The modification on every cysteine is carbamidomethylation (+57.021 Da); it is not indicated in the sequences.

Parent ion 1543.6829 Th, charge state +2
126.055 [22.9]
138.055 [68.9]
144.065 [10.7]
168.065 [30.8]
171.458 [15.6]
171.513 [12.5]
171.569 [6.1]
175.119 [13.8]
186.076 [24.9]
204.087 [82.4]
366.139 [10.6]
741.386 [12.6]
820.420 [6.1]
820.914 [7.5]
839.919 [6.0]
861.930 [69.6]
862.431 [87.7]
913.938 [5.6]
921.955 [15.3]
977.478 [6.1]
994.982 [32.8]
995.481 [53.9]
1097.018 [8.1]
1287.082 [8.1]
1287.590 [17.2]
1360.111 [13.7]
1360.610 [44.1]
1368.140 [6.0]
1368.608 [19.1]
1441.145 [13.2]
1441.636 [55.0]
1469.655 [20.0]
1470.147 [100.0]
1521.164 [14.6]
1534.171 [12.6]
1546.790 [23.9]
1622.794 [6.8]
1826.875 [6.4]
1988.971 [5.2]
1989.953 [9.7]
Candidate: unassigned

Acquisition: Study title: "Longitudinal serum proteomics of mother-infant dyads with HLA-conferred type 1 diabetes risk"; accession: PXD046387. The sample was prepared from Homo sapiens. Protein cleavage by trypsin. Mass spectrometer Q Exactive HF, fragmentation HCD.